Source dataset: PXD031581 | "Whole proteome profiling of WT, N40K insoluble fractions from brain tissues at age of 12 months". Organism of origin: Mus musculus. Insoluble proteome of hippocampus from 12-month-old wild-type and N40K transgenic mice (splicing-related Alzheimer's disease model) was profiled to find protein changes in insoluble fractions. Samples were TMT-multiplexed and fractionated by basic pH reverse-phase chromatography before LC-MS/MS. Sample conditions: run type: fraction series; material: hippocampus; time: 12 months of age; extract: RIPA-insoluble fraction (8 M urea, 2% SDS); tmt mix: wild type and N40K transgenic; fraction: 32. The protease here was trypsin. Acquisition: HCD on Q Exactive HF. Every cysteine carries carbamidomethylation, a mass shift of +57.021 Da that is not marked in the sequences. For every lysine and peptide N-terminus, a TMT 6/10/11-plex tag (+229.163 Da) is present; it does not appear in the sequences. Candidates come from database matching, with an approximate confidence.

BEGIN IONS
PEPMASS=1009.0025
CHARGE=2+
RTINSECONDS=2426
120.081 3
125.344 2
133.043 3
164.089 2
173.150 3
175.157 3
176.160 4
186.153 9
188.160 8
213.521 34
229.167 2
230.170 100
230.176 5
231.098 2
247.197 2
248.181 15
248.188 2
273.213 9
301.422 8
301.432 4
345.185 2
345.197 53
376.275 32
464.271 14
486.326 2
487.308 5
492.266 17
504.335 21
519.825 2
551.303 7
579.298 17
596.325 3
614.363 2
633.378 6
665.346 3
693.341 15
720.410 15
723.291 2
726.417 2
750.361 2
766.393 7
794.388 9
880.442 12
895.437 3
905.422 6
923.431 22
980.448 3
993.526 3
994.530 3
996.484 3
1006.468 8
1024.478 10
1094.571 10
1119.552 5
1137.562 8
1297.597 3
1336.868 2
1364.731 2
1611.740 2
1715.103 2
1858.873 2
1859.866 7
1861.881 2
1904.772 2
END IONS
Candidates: {"DFSNTETLCSEQK": "confident"}
PTMs: only the fixed ones; Molecular formula: C79[13C]8H139N19[15N]2O31S; Explained intensity: 74%; Backbone bonds with an ion: 12 of 12; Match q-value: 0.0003; Protein: Ubiquitin carboxyl-terminal hydrolase 46 (Usp46, P62069); Protein's organism: Mus musculus; Observed mass: 2015.990 Da
Fragment annotation:
ion	m/z
y1	376.28
y2	504.34
y3	633.38
y4	720.41
y5	880.44
y6	993.53
y7	1094.57
b1	345.20
b2	492.27
b3	579.30
b4	693.34
b5	794.39
b6	923.43
b7	1024.48
b8	1137.56
b9	1297.60
y2-H2O	486.33
y2-NH3	487.31
b6-H2O	905.42
b7-H2O	1006.47
b8-H2O	1119.55
a2	464.27
a3	551.30
a4	665.35
a5	766.39
a6	895.44
a7	996.48
int. TE	231.10
immonium F	120.08
immonium C(cam)	133.04
intact tag	230.17
y6 13C	994.53